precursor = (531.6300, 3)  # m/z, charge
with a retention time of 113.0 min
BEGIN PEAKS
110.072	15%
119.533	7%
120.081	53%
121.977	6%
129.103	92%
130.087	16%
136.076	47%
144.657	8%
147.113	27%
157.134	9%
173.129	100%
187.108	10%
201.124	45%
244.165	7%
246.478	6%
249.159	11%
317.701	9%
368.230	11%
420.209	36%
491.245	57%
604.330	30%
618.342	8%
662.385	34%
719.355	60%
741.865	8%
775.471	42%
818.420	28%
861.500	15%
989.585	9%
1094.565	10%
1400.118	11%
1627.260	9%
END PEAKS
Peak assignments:
147.113 → y1
420.209 → y4
491.245 → y5
604.330 → y6
719.355 → y7
818.420 → y8
1094.565 → y10
201.124 → b2
662.385 → b6
775.471 → b7
129.103 → y1-H2O
130.087 → y1-NH3
368.230 → b4-H2O
173.129 → a2
136.076 → imm. Y
Top hit: LSGKLYLVDLAGSEK, very likely, 90%
Formula: C72H121N17O23
Monoisotopic mass: 1591.8821 Da
Precursor mass error: -8.7 ppm
Matched intensity: 76%
Measured neutral mass: 1591.868 Da
Residues whose order the peaks leave open: L1-S2, G3-L5, G12-E14

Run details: Sampled organism(s): Homo sapiens. The sample: material: peripheral blood mononuclear cells; treatment: inflammatory stimulation plus dexamethasone; extract: cytoplasmic proteins. Enzyme used for proteolysis: trypsin. The data were collected using HCD fragmentation.